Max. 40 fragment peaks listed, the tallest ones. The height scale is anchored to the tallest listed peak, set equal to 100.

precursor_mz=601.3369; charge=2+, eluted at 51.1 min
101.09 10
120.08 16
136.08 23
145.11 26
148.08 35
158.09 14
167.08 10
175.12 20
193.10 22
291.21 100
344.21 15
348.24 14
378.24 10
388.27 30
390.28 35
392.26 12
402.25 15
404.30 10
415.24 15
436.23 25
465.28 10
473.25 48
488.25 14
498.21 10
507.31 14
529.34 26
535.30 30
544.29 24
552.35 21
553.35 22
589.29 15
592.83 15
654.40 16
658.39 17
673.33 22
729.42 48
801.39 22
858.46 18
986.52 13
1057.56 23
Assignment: [+144.1021]-AQEAEQLLR (prob. 99%)
Formula: C48[13C]3H88N15[15N]O17
Calculated monoisotopic mass: 1200.6584 Da
Precursor error: +0.7 ppm
Explained intensity: 37%
Bonds covered: 7 of 8
Observed mass: 1200.659 Da
Explained peaks: 729.42 (y6), 473.25 (b3), 529.34 (y4), 145.11 (whole tag), 544.29 (b4), 673.33 (b5), 801.39 (b6), 175.12 (y1), 858.46 (y7), 658.39 (y5), 344.21 (b2), 592.83 (p-NH3^2+), 158.09 (y1-NH3), 986.52 (y8)

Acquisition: Material from Homo sapiens was analysed. Sample conditions: material: brain vessel tissue; groups in itraq mix: control and three intracranial aneurysm subgroups (pooled). The digestion used trypsin. Acquired on LTQ Orbitrap with HCD.